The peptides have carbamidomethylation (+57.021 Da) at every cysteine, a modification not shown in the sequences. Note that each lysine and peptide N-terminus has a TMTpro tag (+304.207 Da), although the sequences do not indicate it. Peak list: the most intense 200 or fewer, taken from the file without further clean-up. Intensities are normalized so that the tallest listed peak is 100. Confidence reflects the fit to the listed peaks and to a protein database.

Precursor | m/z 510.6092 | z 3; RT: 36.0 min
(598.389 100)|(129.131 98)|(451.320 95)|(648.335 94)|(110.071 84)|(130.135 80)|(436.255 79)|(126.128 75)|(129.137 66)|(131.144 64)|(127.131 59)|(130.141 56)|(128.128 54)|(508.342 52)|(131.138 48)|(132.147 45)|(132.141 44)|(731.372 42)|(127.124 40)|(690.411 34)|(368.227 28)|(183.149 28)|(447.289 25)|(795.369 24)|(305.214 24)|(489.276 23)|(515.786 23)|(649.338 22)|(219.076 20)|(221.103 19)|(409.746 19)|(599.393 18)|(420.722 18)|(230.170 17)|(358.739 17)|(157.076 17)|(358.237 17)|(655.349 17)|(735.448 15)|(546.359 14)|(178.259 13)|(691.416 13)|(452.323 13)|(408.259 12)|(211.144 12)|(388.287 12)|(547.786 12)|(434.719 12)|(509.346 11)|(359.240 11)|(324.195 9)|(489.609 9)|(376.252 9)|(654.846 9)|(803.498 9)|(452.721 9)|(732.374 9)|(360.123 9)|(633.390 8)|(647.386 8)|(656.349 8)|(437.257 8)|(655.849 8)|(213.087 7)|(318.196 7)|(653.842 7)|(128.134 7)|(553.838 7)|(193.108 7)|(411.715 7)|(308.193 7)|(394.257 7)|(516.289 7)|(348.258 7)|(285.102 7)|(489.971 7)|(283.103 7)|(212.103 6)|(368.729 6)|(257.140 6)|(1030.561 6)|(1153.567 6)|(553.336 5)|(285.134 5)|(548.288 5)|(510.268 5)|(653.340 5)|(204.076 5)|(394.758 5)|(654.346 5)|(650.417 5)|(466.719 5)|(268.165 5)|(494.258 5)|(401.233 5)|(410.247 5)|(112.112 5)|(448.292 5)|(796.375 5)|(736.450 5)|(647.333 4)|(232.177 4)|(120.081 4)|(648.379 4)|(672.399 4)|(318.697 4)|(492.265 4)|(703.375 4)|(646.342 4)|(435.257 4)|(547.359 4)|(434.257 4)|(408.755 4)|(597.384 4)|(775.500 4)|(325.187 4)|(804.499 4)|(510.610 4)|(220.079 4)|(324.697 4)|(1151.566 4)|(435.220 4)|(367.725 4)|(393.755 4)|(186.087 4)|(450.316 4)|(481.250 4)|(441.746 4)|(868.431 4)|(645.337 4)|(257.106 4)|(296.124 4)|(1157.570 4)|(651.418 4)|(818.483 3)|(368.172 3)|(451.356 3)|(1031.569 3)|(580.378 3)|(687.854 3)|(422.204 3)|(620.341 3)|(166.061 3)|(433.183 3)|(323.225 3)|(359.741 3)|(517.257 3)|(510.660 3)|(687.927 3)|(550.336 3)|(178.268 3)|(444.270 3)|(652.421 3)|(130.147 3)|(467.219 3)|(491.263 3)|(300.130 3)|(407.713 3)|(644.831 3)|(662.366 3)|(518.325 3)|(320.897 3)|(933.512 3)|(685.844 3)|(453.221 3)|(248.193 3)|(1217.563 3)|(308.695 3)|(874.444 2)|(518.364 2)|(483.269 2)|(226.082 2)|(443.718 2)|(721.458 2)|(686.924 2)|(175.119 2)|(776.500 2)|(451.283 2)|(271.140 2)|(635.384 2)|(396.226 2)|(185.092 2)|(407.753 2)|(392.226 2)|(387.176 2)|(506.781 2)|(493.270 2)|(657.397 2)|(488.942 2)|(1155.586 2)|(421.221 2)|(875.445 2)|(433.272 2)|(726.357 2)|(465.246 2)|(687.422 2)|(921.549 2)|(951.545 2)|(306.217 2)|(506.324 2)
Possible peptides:
  MPDM[Oxidation]HFK, probability 99%
PTMs: oxidation on M4; Mass error: +2.0 ppm; Explained intensity: 65%; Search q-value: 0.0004; Species: Mus musculus; Order taken from the database: P2-D3
Matched peaks:
  110.071 Imm-H
  120.081 Imm-F
  126.128 tag reporter
  127.124 tag reporter
  127.131 tag reporter
  128.128 tag reporter
  128.134 tag reporter
  129.131 tag reporter
  129.137 tag reporter
  130.135 tag reporter
  130.141 tag reporter
  130.147 tag reporter
  131.138 tag reporter
  131.144 tag reporter
  132.141 tag reporter
  132.147 tag reporter
  185.092 int(PD-CO)
  213.087 int(PD)
  257.106 int(M[Oxidation]H-CO)
  257.140 int(HF-CO)
  285.102 int(M[Oxidation]H)
  285.134 int(HF)
  305.214 cleaved tag
  306.217 cleaved tag isotope
  360.123 int(PDM[Oxidation])
  368.227 y3^2+
  368.729 y3^2+ isotope
  408.259 a1
  409.746 y4-CH4SO^2+
  410.247 y4-CH4SO^2+ isotope
  436.255 b1
  437.257 b1 isotope
  441.746 y4^2+
  451.320 y1
  452.323 y1 isotope
  466.719 b5^2+
  467.219 b5^2+ isotope
  489.276 p-CH4SO^3+
  489.609 p-CH4SO^3+ isotope
  510.610 p^3+
  515.786 y6-CH4SO^2+
  516.289 y6-CH4SO^2+ isotope
  547.786 y6^2+
  548.288 y6^2+ isotope
  580.378 y2-H2O
  598.389 y2
  599.393 y2 isotope
  620.341 a3
  648.335 b3
  649.338 b3 isotope
  731.372 b4-CH4SO
  732.374 b4-CH4SO isotope
  735.448 y3
  736.450 y3 isotope
  795.369 b4
  796.375 b4 isotope
  818.483 y4-CH4SO
  868.431 b5-CH4SO
  933.512 y5-CH4SO
  1030.561 y6-CH4SO
  1031.569 y6-CH4SO isotope

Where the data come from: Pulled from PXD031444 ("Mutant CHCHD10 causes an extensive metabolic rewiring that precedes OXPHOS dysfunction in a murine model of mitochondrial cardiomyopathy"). Derived from Mus musculus. The study asks how mutant CHCHD10 drives metabolic rewiring and the mitochondrial integrated stress response in the heart before bioenergetic failure. Heart tissue from CHCHD10 knock-in mutant mice and wild-type controls was profiled by proteomics. Recorded for this sample: material: heart. The enzyme used for digestion was trypsin. Mass spectrometer Orbitrap Fusion Lumos, fragmentation HCD.